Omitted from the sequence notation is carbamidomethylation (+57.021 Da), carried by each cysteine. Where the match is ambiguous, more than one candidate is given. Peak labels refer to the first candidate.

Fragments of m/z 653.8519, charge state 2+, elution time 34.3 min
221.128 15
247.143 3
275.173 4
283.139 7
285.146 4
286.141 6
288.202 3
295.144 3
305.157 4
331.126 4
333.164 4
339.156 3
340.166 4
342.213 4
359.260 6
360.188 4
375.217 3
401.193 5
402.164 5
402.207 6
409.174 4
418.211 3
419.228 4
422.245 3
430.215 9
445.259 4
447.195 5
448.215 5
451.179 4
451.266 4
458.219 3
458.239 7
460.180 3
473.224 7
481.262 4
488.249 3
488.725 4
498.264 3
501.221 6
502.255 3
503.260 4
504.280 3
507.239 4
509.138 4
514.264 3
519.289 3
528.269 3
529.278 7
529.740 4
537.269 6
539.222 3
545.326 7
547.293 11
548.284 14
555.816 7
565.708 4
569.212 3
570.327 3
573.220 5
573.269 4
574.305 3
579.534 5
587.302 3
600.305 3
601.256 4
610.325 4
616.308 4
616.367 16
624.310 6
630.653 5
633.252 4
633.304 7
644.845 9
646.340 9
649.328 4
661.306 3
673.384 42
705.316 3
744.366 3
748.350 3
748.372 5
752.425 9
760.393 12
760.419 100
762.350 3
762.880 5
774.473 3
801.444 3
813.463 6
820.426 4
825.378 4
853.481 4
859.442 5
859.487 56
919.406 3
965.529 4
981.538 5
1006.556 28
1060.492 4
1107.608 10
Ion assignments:
y3 +VIK	359.260
y5 +DA	545.326
y6 +A	616.367
y7 +G	673.384
y8 +S	760.419
y9 +V	859.487
y10 +F	1006.556
y11 +T	1107.608
b5	448.215
b6 +V	547.293
b4-18	283.139
b5-18	430.215
b6-18	529.278
b7-18	616.308
b9-18	744.366
a6	519.289
prec-18^2+	644.845
internal-FV	247.143
internal-DAV	286.141
internal-SGAD	331.126
internal-ATFV	419.228
Peptide: AGATFVSGADAVIK [99%]
Modified residues: none
Error: -2.8 ppm
Matched intensity: 48%
Cleavages seen: 8 of 13
Measured neutral mass: 1305.689 Da
Termini: one end was not made by the enzyme

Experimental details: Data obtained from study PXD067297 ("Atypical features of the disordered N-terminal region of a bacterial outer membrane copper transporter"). The sample material stems from Caulobacter vibrioides NA1000. The sample: strain: NA1000; medium: PYE. Digest: trypsin. MS instrument: timsTOF Pro.